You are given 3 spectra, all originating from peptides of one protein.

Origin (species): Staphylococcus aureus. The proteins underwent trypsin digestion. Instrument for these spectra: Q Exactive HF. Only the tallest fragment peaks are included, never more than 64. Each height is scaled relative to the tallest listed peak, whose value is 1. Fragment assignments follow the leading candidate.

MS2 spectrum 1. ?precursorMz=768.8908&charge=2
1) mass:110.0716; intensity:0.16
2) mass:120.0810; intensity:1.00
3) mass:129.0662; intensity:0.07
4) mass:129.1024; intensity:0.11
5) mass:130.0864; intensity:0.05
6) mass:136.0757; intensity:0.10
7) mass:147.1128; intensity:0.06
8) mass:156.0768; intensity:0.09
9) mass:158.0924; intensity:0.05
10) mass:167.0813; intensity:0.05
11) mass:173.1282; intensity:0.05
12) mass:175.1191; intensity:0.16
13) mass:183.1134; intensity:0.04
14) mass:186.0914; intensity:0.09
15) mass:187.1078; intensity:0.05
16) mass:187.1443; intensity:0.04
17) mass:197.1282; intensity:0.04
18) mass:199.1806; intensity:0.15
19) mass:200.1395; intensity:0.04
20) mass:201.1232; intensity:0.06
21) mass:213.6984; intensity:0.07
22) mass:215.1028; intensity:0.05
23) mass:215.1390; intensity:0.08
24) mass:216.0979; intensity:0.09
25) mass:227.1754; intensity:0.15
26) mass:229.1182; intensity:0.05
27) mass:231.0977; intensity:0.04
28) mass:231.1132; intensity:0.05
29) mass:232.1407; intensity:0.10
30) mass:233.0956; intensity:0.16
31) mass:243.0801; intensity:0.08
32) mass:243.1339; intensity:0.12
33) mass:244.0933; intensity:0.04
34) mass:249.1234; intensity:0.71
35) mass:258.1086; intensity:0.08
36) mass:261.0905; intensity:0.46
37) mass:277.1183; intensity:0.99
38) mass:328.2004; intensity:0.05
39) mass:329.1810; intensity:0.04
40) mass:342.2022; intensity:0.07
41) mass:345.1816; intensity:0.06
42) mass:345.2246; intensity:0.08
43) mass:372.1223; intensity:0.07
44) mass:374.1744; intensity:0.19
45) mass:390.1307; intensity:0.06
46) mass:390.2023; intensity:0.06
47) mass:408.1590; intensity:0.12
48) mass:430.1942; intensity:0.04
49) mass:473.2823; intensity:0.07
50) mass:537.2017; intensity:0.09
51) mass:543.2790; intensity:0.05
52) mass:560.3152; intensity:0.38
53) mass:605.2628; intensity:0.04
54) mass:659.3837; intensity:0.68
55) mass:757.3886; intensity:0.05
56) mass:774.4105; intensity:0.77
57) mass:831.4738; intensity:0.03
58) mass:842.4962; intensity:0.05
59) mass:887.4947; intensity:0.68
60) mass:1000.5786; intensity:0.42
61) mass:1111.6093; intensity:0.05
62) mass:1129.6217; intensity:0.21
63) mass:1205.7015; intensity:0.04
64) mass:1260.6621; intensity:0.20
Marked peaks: y1 +R 175.12; y2 +G 232.14; y3 +L 345.22; y4 +Q 473.28; y5 +S 560.32; y6 +V 659.38; y7 +D 774.41; y8 +I 887.49; y9 +L 1000.58; y10 +E 1129.62; y11 +M 1260.66; b2 +FE 277.12; b3 +M 408.16; b4 +E 537.20; y1-NH3 158.09; y3-NH3 328.20; y7-NH3 757.39; y10-H2O 1111.61; a2 249.12; internal-VS 187.11; internal-LI-CO 199.18; internal-ID-CO 201.12; internal-DV 215.10; internal-EL-CO 215.14; internal-SQ 216.10; internal-LI 227.18; internal-ID 229.12; internal-EM-CO 233.10; internal-EM-H2O 243.08; internal-EL 243.13; internal-EM 261.09; internal-SQL 329.18; internal-LID 342.20; internal-EME-H2O 372.12; internal-MEL 374.17; internal-EME 390.13; internal-DVSQ 430.19; immonium F 120.08
Ranked matches: {"FEMELIDVSQLGR": "99%"}

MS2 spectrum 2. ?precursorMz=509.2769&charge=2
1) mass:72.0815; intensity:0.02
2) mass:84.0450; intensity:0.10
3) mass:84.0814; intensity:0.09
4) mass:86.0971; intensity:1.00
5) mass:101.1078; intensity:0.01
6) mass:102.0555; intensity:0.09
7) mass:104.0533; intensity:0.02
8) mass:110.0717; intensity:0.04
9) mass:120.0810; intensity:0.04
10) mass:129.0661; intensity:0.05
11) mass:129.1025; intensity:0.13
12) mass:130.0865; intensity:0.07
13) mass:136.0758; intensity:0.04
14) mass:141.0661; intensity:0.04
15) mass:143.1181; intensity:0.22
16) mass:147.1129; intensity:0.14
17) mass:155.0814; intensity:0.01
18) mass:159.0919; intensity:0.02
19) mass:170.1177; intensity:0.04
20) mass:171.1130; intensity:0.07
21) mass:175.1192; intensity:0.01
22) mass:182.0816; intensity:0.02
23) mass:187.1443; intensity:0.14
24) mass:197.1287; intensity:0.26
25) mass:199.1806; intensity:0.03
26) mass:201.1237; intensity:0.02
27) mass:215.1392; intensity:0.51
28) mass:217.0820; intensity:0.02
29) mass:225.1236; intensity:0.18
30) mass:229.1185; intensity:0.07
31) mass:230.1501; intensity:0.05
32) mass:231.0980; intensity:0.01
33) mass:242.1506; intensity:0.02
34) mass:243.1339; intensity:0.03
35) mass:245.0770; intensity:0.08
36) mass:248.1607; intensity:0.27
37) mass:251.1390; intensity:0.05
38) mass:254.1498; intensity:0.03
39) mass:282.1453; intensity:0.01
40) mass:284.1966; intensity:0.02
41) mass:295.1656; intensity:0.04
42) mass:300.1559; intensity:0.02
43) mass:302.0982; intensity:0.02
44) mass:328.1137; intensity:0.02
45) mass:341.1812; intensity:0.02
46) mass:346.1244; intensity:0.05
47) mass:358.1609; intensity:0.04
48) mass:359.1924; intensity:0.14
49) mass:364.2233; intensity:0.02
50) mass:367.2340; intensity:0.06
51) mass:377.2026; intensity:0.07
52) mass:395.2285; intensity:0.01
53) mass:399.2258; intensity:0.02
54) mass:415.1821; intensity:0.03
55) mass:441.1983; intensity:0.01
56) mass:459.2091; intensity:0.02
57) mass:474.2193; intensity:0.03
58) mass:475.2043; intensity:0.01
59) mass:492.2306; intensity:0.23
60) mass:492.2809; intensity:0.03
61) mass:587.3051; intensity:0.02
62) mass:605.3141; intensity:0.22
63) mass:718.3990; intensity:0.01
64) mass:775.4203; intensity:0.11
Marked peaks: y1 +K 147.11; y2 +T 248.16; y3 +E 377.20; y4 +D 492.23; y5 +I 605.31; y6 +L 718.40; y7 +G 775.42; b2 +EL 243.13; b3 +G 300.16; y1-H2O 129.10; y1-NH3 130.09; y2-H2O 230.15; y3-H2O 359.19; y4-H2O 474.22; y4-NH3 475.20; y5-H2O 587.31; b2-H2O 225.12; b3-H2O 282.15; b4-H2O 395.23; a1 102.06; a2 215.14; internal-LG-CO 143.12; internal-LG 171.11; internal-ID-CO 201.12; internal-DE-CO 217.08; internal-ID 229.12; internal-ET 231.10; internal-DE 245.08; internal-LGL 284.20; internal-DET-H2O 328.11; internal-DET 346.12; internal-IDE 358.16; internal-GLID 399.23; internal-IDET 459.21; immonium E-H2O 84.05; immonium K-NH3 84.08; immonium L/I 86.10; immonium K 101.11
Ranked matches: {"ELGLIDETK": "99%"}

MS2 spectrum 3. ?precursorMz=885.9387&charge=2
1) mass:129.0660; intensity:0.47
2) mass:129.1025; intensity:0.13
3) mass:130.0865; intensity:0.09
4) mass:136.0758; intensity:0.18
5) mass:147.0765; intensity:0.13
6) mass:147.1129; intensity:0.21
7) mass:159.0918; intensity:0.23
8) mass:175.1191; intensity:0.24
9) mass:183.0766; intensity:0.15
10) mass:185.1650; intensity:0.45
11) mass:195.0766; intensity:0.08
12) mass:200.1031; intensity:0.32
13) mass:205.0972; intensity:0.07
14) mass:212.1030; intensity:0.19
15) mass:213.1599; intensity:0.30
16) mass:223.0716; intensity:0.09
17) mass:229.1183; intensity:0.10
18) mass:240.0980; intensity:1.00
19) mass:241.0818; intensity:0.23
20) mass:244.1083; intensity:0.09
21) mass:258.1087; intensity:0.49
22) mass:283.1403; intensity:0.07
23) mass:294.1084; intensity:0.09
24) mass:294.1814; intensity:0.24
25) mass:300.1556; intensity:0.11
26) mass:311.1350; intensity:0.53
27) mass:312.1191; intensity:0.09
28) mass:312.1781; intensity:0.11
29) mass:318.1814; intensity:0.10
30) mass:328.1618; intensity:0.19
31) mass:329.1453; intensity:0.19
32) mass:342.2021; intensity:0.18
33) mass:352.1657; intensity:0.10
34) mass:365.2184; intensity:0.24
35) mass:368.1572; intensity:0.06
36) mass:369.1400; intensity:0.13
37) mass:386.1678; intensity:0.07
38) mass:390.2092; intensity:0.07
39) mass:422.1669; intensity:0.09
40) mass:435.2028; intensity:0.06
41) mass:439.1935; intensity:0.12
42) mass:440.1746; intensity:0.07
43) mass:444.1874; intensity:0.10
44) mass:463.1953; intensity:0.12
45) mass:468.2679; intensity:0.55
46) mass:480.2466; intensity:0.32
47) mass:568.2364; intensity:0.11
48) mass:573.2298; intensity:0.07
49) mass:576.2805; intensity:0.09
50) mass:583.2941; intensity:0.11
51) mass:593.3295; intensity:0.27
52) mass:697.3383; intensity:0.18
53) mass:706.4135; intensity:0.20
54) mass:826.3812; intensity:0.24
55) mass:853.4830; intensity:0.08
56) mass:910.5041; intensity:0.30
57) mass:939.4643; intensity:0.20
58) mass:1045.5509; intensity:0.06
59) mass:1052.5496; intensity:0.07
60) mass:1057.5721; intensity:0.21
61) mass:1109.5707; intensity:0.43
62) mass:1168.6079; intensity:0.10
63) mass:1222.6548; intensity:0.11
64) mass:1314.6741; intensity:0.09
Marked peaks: y1 +K 147.11; y2 +F 294.18; y3 +A 365.22; y4 +D 480.25; y5 +L 593.33; y6 +L 706.41; y7 +F 853.48; y8 +G 910.50; y9 +F 1057.57; y11 +EQ 1314.67; b2 +EQ 258.11; b3 +A 329.15; y1-H2O 129.10; y1-NH3 130.09; y10-NH3 1168.61; b2-H2O 240.10; b2-NH3 241.08; b3-H2O 311.14; b3-NH3 312.12; b4-H2O 439.19; b4-NH3 440.17; b5-H2O 568.24; internal-QA 200.10; internal-FG 205.10; internal-LD 229.12; internal-LDA 300.16; internal-GFL 318.18; internal-QAQ 328.16; internal-LLD 342.20; internal-FGF 352.17; internal-QEQ-H2O 368.16; internal-QEQ 386.17
Ranked matches: {"EQAQEQFGFLLDAFK": "99%"}

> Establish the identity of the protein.
Aspartate--tRNA ligase (aspS, P67014).

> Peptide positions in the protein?
FEMELIDVSQLGR (295-307), ELGLIDETK (418-426), EQAQEQFGFLLDAFK (511-525).

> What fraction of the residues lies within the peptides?
Covered: 37 of 588 residues = 6%.